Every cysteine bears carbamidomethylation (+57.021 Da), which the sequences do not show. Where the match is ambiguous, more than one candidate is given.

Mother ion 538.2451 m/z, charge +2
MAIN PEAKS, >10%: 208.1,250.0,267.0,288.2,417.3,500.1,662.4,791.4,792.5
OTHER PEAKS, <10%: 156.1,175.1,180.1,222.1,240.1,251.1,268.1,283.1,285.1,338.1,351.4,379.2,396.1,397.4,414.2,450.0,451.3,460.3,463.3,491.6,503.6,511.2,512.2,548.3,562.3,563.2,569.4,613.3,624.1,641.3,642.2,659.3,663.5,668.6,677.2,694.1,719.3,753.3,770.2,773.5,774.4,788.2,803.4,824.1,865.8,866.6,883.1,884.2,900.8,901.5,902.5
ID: [Acetyl]-NQENMEIR
Conf.: 0.85
Monoisotopic mass: 1074.4764 Da | Precursor mass error: -0.7 ppm | Explained intensity: 61% | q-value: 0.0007 | Source protein: Putative aminopeptidase YhfE (yhfE, O07603) | Species: Bacillus subtilis
What each peak is: y1 = 175.1 | b2-H2O = 267.0 | b2 = 285.1 | y2 = 288.2 | b3 = 414.2 | y3 = 417.3 | y7^2 = 460.3 | b4-NH3 = 511.2 | y4 = 548.3 | b5-H2O = 641.3 | b5 = 659.3 | y5 = 662.4 | y5+i = 663.5 | b6-H2O = 770.2 | b6 = 788.2 | y6 = 791.4 | y6+i = 792.5

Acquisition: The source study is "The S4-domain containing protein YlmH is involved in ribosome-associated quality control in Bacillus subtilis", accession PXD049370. The biological material was derived from Bacillus subtilis subsp. subtilis str. 168. The study looks for new ribosome rescue factors in Bacillus subtilis and identifies YlmH as a ribosome-associated quality control factor. Proteomics of anti-FLAG pull-downs (YlmH-FLAG, other tagged proteins and an untagged control) confirmed that YlmH co-purifies with 50S ribosomal subunit proteins. Conditions of this sample: strain: 168; material: cells; medium: LB; extract: anti-FLAG affinity pull-down, in-gel tryptic digest. The sample was digested using trypsin. MS/MS acquired on Q Exactive Plus. Expect fragment mass errors of up to 0.5 m/z.